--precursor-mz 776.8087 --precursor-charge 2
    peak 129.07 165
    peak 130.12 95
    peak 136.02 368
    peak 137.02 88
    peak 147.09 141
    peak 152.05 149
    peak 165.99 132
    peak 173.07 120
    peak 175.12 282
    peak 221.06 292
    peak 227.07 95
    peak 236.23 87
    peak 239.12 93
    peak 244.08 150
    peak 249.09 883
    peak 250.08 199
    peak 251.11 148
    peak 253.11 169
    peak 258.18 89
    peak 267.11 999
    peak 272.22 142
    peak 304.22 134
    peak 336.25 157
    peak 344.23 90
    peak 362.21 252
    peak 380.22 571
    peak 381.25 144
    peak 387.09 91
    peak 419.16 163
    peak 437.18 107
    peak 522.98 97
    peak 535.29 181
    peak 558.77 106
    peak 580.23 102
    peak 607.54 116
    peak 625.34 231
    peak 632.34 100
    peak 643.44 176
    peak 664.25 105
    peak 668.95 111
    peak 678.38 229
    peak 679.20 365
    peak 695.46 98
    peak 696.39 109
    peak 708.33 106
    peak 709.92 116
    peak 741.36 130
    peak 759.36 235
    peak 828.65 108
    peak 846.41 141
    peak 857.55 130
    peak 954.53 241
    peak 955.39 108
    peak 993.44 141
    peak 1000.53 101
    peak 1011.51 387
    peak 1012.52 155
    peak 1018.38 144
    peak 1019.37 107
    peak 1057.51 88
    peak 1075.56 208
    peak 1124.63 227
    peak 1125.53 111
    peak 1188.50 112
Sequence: EHLGPGSS[Phospho]QEM[Oxidation]ER - highly likely, 85% or EHLGPGS[Phospho]SQEM[Oxidation]ER - less likely, 15%
Localization is not certain.
Mods: phosphorylation on S8 and oxidation on M11 | Formula: C58H94N19O27PS | Monoisotopic mass: 1551.6025 Da | Intensity explained: 39% | Backbone bonds with an ion: 8 of 12 | Protein match: Secretogranin-2 (Scg2, Q03517) | Residues: 549-561 | Neutral mass: 1551.603 Da | Order not shown by the fragments: E1-H2, P5-S7, E10-M11
Assigned peaks, assuming the first: 175.12 y1; 239.12 a2; 249.09 b2-H2O; 267.11 b2; 304.22 y2; 362.21 b3-H2O; 380.22 b3; 381.25 b3 13C; 419.16 b4-H2O; 437.18 b4; 558.77 y9^2+; 580.23 y4; 678.38 b7; 708.33 y5; 1018.38 y9-H3PO4; 1075.56 y10-H3PO4; 1188.50 y11-H3PO4

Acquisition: Sampled organism(s): Mus musculus. Spectra were acquired on Orbitrap Fusion Lumos. The fragment scans are low resolution (about ±0.5 m/z).